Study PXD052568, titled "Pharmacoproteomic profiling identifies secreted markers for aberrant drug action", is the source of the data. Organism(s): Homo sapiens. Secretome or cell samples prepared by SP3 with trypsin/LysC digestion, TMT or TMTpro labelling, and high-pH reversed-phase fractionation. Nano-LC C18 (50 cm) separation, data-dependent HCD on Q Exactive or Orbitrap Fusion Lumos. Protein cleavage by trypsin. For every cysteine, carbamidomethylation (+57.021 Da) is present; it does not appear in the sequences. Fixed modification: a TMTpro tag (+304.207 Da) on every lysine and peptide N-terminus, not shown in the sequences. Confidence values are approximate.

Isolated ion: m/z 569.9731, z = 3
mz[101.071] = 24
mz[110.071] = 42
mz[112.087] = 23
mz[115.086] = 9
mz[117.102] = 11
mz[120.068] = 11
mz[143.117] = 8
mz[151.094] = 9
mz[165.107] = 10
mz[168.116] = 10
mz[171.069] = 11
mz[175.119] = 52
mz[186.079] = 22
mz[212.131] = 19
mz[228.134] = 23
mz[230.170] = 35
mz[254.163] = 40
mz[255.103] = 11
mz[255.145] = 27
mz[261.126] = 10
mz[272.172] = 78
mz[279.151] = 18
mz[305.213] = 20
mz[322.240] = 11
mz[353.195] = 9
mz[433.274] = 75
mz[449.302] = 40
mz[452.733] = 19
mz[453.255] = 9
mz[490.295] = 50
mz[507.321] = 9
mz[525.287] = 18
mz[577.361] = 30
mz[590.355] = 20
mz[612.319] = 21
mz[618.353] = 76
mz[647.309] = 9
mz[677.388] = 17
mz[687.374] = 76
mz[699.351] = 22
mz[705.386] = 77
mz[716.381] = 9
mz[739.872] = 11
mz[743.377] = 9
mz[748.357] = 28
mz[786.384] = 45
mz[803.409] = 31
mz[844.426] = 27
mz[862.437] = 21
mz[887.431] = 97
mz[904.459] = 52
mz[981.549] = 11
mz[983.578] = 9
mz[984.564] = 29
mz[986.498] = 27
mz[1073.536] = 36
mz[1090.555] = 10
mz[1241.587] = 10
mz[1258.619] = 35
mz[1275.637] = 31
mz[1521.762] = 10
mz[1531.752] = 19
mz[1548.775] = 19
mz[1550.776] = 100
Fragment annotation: 175.119: y1, 272.172: y2, 716.381: y6, 803.409: y7, 904.459: y8, 452.733: y8++, 1090.555: y10, 1275.637: y12, 433.274: b1, 490.295: b2, 618.353: b3, 705.386: b4, 254.163: y2-H2O, 255.145: y2-NH3, 525.287: y4-NH3, 612.319: y5-NH3, 699.351: y6-NH3, 786.384: y7-NH3, 887.431: y8-NH3, 986.498: y9-NH3, 1073.536: y10-NH3, 1258.619: y12-NH3, 687.374: b4-H2O, 590.355: a3, 677.388: a4, 101.071: imm Q, 112.087: imm R-NH3, 305.213: intact tag
Potential peptides: {"QGQSVTSSSNRPR": "very high"}
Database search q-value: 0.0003 | From protein: Retinoblastoma-like protein 2 (RBL2, Q08999) | Residues: 819-831 | Organism: Homo sapiens | Precursor neutral mass: 1706.897 Da | Residues the ladder does not order: S8-R11